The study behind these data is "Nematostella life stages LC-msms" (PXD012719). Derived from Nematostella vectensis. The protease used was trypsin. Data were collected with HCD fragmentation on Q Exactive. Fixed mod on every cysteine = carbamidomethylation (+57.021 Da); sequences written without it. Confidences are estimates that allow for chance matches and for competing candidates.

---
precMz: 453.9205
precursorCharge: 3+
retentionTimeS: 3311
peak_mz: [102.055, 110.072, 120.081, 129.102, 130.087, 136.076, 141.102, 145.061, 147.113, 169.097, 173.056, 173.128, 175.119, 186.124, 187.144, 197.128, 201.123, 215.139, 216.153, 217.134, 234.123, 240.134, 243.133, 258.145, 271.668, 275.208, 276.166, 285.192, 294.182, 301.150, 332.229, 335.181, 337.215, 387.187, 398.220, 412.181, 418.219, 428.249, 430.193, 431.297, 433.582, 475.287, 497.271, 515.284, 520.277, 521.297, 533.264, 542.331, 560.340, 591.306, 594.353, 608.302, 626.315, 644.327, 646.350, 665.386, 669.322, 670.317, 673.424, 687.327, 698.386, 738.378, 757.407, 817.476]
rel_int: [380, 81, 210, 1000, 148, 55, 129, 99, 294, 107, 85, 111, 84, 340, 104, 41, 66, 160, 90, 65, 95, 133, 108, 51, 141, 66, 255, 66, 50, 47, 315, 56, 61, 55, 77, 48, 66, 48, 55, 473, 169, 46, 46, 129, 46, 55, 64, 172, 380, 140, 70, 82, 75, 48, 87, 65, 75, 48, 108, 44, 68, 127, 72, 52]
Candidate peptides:
#1 [Carbamyl]-EKELGSLEVGKK 0.85
Modifications: carbamylation on the N-terminus
Elemental formula: C58H102N16O21
Calculated monoisotopic mass: 1358.7405 Da
Share of listed intensity explained: 56%
Backbone bonds with an ion: 10 of 11
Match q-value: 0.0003
Precursor neutral mass: 1358.740 Da
Residues the ladder does not order: G5-S6
Fragment annotation: y1-H2O = 129.102, y4 = 431.297, E immonium = 102.055, y5 = 560.340, y3 = 332.229, y1 = 147.113, y5-H2O = 542.331, y1-NH3 = 130.087, y5-H2O^2 = 271.668, LGS-H2O internal = 240.134, y6 = 673.424, a1 = 145.061, y4^2 = 216.153, b1 = 173.056, b6-H2O = 669.322, y11^2 = 594.353, y2 = 275.208, VGK internal = 285.192, y6^2 = 337.215, y10-H2O^2 = 521.297, ELGS internal = 387.187, b3 = 430.193, y8 = 817.476, LGS internal = 258.145, b3-H2O = 412.181, KELG internal = 428.249, b2 = 301.150, b6 = 687.327